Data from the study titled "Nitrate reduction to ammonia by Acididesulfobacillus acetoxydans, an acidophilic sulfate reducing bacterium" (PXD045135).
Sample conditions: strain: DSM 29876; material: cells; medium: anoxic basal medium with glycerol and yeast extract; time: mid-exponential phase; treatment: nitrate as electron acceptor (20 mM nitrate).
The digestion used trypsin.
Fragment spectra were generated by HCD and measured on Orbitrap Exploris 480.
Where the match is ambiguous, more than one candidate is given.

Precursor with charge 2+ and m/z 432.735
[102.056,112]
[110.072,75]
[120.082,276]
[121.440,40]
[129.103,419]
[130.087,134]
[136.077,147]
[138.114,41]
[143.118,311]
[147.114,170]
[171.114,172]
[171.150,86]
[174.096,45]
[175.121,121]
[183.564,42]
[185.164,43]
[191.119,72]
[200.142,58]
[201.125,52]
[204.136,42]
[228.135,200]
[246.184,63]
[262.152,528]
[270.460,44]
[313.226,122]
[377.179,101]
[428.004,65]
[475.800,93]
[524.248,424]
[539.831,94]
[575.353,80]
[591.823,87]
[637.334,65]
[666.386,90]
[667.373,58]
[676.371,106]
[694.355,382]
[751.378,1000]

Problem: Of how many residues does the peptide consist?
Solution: The peptide has 8 residues.

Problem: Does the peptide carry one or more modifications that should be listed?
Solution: No.

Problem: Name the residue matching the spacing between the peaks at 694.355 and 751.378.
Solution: Delta = 57.023; match: glycine (G) (residue mass 57.021).

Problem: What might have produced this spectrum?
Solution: LGGIFDSR (prob. 99%)

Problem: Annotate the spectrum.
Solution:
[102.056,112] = unassigned
[110.072,75] = unassigned
[120.082,276] = immonium F
[121.440,40] = unassigned
[129.103,419] = unassigned
[130.087,134] = unassigned
[136.077,147] = unassigned
[138.114,41] = unassigned
[143.118,311] = a2
[147.114,170] = unassigned
[171.114,172] = b2
[171.150,86] = unassigned
[174.096,45] = unassigned
[175.121,121] = y1
[183.564,42] = unassigned
[185.164,43] = unassigned
[191.119,72] = unassigned
[200.142,58] = a3
[201.125,52] = unassigned
[204.136,42] = unassigned
[228.135,200] = b3
[246.184,63] = unassigned
[262.152,528] = y2
[270.460,44] = unassigned
[313.226,122] = unassigned
[377.179,101] = y3
[428.004,65] = unassigned
[475.800,93] = unassigned
[524.248,424] = y4
[539.831,94] = unassigned
[575.353,80] = unassigned
[591.823,87] = unassigned
[637.334,65] = y5
[666.386,90] = unassigned
[667.373,58] = unassigned
[676.371,106] = unassigned
[694.355,382] = y6
[751.378,1000] = y7

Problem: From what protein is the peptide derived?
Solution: siroheme decarboxylase (DEACI_2422, A0A8S0WP75), residues 53 to 60.